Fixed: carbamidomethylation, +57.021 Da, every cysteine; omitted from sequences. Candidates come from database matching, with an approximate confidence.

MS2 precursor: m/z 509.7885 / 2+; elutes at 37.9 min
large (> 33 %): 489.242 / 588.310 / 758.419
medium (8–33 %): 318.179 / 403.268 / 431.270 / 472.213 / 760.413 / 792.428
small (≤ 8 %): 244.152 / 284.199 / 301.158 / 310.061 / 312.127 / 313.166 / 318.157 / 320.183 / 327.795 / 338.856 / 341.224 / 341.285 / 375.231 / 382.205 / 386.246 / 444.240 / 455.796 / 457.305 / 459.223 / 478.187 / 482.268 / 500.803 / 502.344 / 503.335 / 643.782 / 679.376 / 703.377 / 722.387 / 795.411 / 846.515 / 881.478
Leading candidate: FLGLVAAN(deam)GR - doubtful
Explained peaks:
int. LGL	284.199
b3	318.179
a4	403.268
b4	431.270
y5-NH3	472.213
y5	489.242
y6	588.310
y8	758.419

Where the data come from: Organism(s): Caulobacter vibrioides NA1000. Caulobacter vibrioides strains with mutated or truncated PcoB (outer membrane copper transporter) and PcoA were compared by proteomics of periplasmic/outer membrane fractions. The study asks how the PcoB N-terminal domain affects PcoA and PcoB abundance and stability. Sample details: strain: NA1000; medium: PYE. The proteins underwent trypsin digestion. Spectra from timsTOF Pro.